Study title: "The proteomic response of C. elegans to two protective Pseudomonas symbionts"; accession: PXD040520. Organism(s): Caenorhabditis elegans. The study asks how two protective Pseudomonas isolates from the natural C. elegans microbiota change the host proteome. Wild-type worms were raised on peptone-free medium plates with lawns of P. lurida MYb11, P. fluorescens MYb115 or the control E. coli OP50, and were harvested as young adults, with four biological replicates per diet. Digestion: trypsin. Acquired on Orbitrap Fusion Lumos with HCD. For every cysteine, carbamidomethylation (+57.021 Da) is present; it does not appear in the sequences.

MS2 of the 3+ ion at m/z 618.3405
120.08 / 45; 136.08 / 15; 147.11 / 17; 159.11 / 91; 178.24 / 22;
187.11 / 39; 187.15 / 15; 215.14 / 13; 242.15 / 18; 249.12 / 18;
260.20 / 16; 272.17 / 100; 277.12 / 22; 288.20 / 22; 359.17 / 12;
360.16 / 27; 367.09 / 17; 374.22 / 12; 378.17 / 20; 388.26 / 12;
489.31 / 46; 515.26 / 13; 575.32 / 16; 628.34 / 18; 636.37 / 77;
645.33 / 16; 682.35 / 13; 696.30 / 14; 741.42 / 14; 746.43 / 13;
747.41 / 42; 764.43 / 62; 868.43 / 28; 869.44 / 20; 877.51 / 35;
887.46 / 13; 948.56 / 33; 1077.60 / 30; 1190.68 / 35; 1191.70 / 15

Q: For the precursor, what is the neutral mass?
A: From (m/z − 1.00728) × 3 we get 1852.000 Da.

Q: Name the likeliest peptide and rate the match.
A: SVFETVLEALQFTQIK - 99%

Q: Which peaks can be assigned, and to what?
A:
- 120.08: Imm-F
- 147.11: y1
- 159.11: a2
- 187.11: b2
- 242.15: internal LQ
- 249.12: internal FT
- 260.20: y2
- 277.12: internal FE
- 360.16: internal FET-18
- 378.17: internal FET
- 388.26: y3
- 489.31: y4
- 636.37: y5
- 645.33: b6-18
- 747.41: y6-17
- 764.43: y6
- 877.51: y7
- 887.46: b8-18
- 948.56: y8
- 1077.60: y9
- 1190.68: y10

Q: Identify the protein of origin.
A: ATP-citrate synthase (acly-2, P90731), residues 573 to 588.

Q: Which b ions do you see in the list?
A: b2.

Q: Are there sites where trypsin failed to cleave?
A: It has none.

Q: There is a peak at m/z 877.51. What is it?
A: The ion at m/z 877.51 is y7, corresponding to the last 7 residues (LQFTQIK), charge 1+.